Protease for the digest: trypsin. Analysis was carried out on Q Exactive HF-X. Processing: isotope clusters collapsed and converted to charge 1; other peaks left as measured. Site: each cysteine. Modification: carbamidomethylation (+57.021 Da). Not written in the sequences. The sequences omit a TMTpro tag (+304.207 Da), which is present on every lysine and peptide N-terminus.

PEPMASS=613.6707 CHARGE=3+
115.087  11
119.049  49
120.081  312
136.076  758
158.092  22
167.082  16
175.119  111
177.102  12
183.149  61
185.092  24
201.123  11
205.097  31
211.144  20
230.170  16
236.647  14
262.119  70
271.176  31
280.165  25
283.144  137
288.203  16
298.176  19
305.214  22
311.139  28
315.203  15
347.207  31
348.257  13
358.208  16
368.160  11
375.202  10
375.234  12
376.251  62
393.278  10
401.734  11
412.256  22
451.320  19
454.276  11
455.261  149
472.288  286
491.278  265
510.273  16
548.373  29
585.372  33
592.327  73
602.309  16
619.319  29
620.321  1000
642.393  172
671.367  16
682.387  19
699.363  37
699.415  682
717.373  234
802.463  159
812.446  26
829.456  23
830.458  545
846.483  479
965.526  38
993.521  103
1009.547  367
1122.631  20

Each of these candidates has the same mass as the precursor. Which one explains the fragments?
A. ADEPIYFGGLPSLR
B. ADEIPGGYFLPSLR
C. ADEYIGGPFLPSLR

Candidate A.

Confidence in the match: 99%
Peak labels: 120.081 -> imm. F, 136.076 -> imm. Y, 158.092 -> y1-NH3, 167.082 -> PS-H2O internal, 175.119 -> y1, 177.102 -> FG-CO internal, 183.149 -> PI-CO internal, 185.092 -> PS internal, 201.123 -> SL internal, 205.097 -> FG internal, 211.144 -> PI internal, 236.647 -> y4++, 262.119 -> FGG internal, 271.176 -> y2-NH3, 280.165 -> LPS-H2O internal, 283.144 -> YF-CO internal, 288.203 -> y2, 298.176 -> LPS internal, 305.214 -> intact tag, 311.139 -> YF internal, 348.257 -> a1, 358.208 -> y3-NH3, 368.160 -> YFG internal, 375.202 -> FGGL internal, 375.234 -> y3, 376.251 -> b1, 454.276 -> y4-H2O, 455.261 -> y4-NH3, 472.288 -> y4, 491.278 -> b2, 585.372 -> y5, 592.327 -> a3, 602.309 -> b3-H2O, 620.321 -> b3, 642.393 -> y6, 682.387 -> y7-NH3, 699.363 -> b4-H2O, 699.415 -> y7, 717.373 -> b4, 802.463 -> a5, 812.446 -> b5-H2O, 829.456 -> y8-NH3, 830.458 -> b5, 846.483 -> y8, 965.526 -> a6, 993.521 -> b6, 1009.547 -> y9, 1122.631 -> y10